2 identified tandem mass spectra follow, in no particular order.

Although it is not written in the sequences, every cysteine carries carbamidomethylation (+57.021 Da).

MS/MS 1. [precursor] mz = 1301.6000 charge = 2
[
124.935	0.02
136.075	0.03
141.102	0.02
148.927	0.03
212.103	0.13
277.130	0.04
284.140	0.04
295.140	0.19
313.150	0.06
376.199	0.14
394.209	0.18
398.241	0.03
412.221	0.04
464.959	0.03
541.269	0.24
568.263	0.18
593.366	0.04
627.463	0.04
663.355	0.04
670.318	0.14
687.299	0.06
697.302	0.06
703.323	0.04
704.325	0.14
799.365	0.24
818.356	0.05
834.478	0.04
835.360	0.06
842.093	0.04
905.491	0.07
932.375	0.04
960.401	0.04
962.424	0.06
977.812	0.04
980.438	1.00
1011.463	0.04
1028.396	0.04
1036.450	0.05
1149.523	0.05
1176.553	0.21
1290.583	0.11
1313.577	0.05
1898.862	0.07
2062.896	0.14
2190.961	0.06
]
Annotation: immonium Y 136.075, b2 212.103, int PW 284.140, b3-H2O 295.140, b3 313.150, b4-H2O 394.209, b4 412.221, b5 541.269, y4 568.263, int PWEKE 670.318, b6-NH3 687.299, y5 697.302, b6 704.325, int PWEKEE 799.365, b7 835.360, b8-NH3 932.375, y7-H2O 962.424, y7 980.438, b9 1036.450, b10 1149.523, y9 1176.553, y10 1290.583, y15 1898.862, y17 2190.961
Suggested sequence: NPTVEYMNSIYNPVPWEKEEY [almost certain]
Modifications: none; Monoisotopic mass: 2601.1734 Da; Bonds covered: 13 of 20

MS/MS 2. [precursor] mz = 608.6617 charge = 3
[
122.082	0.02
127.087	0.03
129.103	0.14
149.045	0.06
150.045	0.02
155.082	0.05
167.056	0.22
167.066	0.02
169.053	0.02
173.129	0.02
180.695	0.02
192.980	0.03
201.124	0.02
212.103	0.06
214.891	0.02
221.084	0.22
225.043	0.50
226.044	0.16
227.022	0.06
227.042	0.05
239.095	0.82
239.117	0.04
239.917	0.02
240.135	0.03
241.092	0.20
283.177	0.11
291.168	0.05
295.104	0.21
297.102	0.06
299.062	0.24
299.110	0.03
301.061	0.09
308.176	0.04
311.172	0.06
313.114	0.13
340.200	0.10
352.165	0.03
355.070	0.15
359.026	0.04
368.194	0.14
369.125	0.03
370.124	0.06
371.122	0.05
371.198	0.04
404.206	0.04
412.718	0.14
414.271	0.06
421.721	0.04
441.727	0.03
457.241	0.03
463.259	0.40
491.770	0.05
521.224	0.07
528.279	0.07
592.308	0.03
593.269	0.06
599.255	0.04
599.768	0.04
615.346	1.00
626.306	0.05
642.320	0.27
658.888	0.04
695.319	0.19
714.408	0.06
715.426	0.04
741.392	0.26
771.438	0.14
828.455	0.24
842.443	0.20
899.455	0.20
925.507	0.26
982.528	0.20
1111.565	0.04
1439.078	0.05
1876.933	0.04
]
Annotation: int GP-CO 127.087, y1-H2O 129.103, int GP 155.082, int VT-CO 173.129, int VT 201.124, int GPG 212.103, b3-NH3 240.135, y3 291.168, y6²⁺ 308.176, int PGGV 311.172, b4-H2O 368.194, b8²⁺ 371.198, b9-H2O²⁺ 412.718, b9²⁺ 421.721, b10-NH3²⁺ 441.727, b5 457.241, y10²⁺ 463.259, y11²⁺ 491.770, b6 528.279, y6 615.346, b7 642.320, y7 714.408, b8 741.392, y8 771.438, y9 828.455, b9 842.443, b10 899.455, y10 925.507, y11 982.528
Suggested sequence: KGAEAANVTGPGGVPVQGSK [almost certain]
Modifications: none; Monoisotopic mass: 1822.9537 Da; Bonds covered: 11 of 19

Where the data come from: Sampled organism(s): Homo sapiens. The fragments were produced by HCD.